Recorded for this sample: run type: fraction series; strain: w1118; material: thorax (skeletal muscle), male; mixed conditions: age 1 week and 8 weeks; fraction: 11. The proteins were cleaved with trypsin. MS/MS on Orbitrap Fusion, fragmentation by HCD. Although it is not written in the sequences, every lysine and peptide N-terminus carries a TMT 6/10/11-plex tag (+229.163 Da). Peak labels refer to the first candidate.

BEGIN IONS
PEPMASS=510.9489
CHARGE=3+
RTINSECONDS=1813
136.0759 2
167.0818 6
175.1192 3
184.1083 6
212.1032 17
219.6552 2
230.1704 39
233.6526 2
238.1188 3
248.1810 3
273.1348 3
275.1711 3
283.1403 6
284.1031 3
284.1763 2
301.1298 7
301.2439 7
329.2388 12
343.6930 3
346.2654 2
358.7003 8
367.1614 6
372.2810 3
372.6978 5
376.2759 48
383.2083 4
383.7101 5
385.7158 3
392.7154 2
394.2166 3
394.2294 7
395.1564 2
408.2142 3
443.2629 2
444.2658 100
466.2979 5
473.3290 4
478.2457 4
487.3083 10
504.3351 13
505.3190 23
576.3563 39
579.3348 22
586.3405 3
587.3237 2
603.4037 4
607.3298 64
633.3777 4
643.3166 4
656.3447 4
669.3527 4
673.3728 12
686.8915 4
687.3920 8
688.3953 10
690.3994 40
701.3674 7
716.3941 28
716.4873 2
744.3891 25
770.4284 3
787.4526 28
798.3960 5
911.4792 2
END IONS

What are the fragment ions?
376.2759 (y1), 505.3190 (y2), 576.3563 (y3), 690.3994 (y4), 787.4526 (y5), 394.2294 (y5 2+), 329.2388 (b1), 444.2658 (b2), 607.3298 (b3), 744.3891 (b4), 372.6978 (b4 2+), 478.2457 (b6 2+), 487.3083 (y2-H2O), 673.3728 (y4-NH3), 770.4284 (y5-NH3), 385.7158 (y5-NH3 2+), 301.2439 (a1), 579.3348 (a3), 716.3941 (a4), 184.1083 (int. PN-CO), 212.1032 (int. PN), 273.1348 (int. YH-CO), 283.1403 (int. PNA), 301.1298 (int. YH), 136.0759 (imm(Y)), 230.1704 (tag ion)

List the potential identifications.
VDYHPNAEK
Conf.: 0.99
Not ruled out: none

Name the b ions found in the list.
b1, b2, b3, b4 and b6.

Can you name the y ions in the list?
y1, y2, y3, y4 and y5.

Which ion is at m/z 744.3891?
It is b4 at m/z 744.3891: the first 4 residues (VDYH), charge 1+.